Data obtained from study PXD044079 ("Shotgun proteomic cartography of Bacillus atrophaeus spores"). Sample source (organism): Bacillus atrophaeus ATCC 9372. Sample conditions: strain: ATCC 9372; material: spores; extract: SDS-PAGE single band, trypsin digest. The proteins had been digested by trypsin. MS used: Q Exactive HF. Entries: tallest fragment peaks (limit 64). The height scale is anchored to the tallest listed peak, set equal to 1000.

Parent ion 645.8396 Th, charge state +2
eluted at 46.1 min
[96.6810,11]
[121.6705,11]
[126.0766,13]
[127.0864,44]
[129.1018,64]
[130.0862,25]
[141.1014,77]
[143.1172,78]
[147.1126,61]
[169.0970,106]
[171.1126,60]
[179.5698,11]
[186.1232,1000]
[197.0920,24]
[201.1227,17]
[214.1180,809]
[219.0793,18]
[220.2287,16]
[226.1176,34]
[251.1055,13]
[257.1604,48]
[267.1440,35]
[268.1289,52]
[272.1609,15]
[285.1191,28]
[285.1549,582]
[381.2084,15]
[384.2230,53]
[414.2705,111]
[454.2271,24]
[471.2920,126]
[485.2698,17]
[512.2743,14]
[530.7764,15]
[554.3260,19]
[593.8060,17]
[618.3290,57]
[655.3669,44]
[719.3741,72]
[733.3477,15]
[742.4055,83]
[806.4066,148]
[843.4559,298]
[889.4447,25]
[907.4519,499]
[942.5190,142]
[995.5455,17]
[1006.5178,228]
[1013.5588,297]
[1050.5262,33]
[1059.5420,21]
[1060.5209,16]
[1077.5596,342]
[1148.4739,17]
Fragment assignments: y1-H2O = 129.10, y1-NH3 = 130.09, internal VA-CO = 143.12, y1 = 147.11, internal VA = 171.11, a2 = 186.12, b2-NH3 = 197.09, internal VT = 201.12, b2 = 214.12, a3 = 257.16, b3-H2O = 267.14, b3-NH3 = 268.13, internal AVT = 272.16, b3 = 285.15, b4 = 384.22, y4 = 414.27, y9++ = 454.23, y5 = 471.29, b5 = 485.27, y6-CH4SO = 554.33, y6 = 618.33, y7 = 719.37, y8-CH4SO = 742.41, y8 = 806.41, y9-CH4SO = 843.46, y9-H2O = 889.44, y9 = 907.45, y10-CH4SO = 942.52, y10 = 1006.52, y11-CH4SO = 1013.56, y11-H2O = 1059.54, y11 = 1077.56
Peptide call: NVAVTSTM(ox)GPGIK
Conf.: secure
PTMs: oxidation on M8
Formula: C54H95N15O19S
Monoisotopic mass: 1289.6649 Da
Precursor error: -0.2 ppm
Share of listed intensity explained: 90%
Bond coverage: 9 of 12
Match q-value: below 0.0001
From protein: Large ribosomal subunit protein uL1 (rplA, A0ABM5M3P5)
Protein positions: 211-223
Protein's organism: Bacillus atrophaeus
Residues whose order the peaks leave open: N1-V2, P10-I12